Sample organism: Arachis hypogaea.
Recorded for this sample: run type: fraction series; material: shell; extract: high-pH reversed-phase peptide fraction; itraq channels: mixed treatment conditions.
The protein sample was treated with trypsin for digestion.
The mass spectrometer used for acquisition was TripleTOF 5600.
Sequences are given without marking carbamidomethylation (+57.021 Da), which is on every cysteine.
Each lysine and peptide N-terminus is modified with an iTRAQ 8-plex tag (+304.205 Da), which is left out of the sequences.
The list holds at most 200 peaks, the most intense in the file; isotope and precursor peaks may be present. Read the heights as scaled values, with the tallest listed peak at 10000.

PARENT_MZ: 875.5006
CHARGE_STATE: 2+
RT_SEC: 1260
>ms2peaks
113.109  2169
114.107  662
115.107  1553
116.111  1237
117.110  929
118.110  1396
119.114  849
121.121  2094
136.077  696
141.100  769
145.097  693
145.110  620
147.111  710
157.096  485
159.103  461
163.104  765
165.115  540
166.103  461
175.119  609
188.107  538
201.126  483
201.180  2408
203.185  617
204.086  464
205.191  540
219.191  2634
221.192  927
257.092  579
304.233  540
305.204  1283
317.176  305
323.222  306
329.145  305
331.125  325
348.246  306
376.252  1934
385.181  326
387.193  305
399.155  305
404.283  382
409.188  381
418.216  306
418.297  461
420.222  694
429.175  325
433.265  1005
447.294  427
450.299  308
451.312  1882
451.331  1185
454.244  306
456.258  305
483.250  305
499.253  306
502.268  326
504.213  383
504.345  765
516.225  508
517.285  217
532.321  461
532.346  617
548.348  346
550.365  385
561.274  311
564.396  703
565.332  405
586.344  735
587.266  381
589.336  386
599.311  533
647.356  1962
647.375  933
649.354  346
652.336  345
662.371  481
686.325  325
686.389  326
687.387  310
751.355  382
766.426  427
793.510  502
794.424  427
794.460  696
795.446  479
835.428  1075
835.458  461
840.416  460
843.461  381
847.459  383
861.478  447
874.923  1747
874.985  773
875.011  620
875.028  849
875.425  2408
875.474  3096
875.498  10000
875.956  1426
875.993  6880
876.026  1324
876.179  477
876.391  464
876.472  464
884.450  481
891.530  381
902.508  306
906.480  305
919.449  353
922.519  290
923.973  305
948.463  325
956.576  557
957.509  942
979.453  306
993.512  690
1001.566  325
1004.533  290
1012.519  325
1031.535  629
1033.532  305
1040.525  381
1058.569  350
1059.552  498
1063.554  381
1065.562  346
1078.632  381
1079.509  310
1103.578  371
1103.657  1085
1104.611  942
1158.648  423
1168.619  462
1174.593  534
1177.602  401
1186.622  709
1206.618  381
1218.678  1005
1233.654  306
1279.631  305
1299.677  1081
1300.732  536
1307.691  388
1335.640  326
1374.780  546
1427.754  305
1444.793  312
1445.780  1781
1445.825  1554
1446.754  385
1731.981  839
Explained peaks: reporter = 113.109; reporter = 114.107; reporter = 115.107; reporter = 116.111; reporter = 117.110; reporter = 118.110; reporter = 119.114; reporter = 121.121; imm(Y) = 136.077; b1 = 376.252; b2 = 433.265; y1 = 451.312; a3 = 504.345; b3 = 532.346; y2 = 564.396; b4 = 647.375; y4 = 793.510; b5 = 794.424; y5 = 956.576; b6 = 957.509; b7-H2O = 1040.525; b7 = 1058.569; y6 = 1103.657; b8-H2O = 1168.619; b8 = 1186.622; y7 = 1218.678; b9 = 1299.677; y8-NH3 = 1300.732; y9 = 1374.780
First choice: AGVN[+0.9840]FYTQIK
ID confidence: 0.99
Chemical formula: C67[13C]14H128N18[15N]2O22
Mass error: -3.2 ppm
Bonds covered: 9 of 9
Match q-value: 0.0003
Precursor neutral mass: 1748.987 Da